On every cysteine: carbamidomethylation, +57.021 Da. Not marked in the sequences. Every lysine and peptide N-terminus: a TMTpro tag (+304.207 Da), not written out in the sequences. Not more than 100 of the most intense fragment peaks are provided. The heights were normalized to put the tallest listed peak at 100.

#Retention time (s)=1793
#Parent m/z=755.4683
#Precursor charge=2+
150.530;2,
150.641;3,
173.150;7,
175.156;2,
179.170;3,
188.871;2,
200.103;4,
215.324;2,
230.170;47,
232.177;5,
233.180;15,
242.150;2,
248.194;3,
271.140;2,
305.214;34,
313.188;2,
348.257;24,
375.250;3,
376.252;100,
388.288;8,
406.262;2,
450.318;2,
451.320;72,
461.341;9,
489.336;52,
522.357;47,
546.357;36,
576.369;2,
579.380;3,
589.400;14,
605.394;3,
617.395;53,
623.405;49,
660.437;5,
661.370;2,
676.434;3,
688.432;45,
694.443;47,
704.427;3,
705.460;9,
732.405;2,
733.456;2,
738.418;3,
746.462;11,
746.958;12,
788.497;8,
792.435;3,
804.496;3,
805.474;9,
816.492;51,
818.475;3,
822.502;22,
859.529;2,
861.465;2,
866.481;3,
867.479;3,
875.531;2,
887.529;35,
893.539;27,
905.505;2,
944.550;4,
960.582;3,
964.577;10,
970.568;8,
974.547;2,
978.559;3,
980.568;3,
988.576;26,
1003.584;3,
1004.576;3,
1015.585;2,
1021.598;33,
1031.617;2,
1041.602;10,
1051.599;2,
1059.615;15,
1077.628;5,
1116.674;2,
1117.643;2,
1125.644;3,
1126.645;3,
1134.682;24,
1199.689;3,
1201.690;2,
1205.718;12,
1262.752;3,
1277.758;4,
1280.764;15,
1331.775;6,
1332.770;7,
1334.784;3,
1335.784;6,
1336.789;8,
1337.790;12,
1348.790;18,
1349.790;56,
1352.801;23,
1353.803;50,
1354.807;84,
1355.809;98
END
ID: ALGAAQATAK
Est. probability: 0.99
Other possibilities: none
Mods: only the fixed ones
Monoisotopic mass: 1508.9172 Da
Precursor mass error: +3.2 ppm
Explained intensity: 61%
Protein: Prefoldin subunit 5 (PFDN5, Q99471)
Residues: 144-153
Species: Homo sapiens
Measured neutral mass: 1508.922 Da
Cleavage: one end was not made by the enzyme
Order not fixed by the main ion series: none
Annotated peaks: {"int AQ": 200.10, "int LGA": 242.15, "int AAQ": 271.14, "tag ion": 305.21, "int LGAA": 313.19, "a1+": 348.26, "b1+": 376.25, "y1+": 451.32, "a2+": 461.34, "b2+": 489.34, "y2+": 522.36, "b3+": 546.36, "a4+": 589.40, "y3-H2O+": 605.39, "b4+": 617.40, "y3+": 623.41, "a5+": 660.44, "y4-H2O+": 676.43, "b5+": 688.43, "y4+": 694.44, "parent-H2O++": 746.46, "parent-NH3++": 746.96, "a6+": 788.50, "y5-H2O+": 804.50, "y5-NH3+": 805.47, "b6+": 816.49, "y5+": 822.50, "a7+": 859.53, "y6-H2O+": 875.53, "b7+": 887.53, "y6+": 893.54, "a8+": 960.58, "y7+": 964.58, "b8-H2O+": 970.57, "b8+": 988.58, "y8-H2O+": 1003.58, "y8-NH3+": 1004.58, "y8+": 1021.60, "a9+": 1031.62, "b9-H2O+": 1041.60, "b9+": 1059.62, "y9-H2O+": 1116.67, "y9+": 1134.68}

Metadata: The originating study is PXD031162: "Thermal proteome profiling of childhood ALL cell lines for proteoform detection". Sample source (organism): Homo sapiens. Sample conditions: material: cells; health: childhood B cell precursor acute lymphoblastic leukemia; extract: soluble protein after heat treatment; fraction: 56. The digesting enzyme was trypsin. Fragmentation by HCD; spectra measured on Q Exactive HF.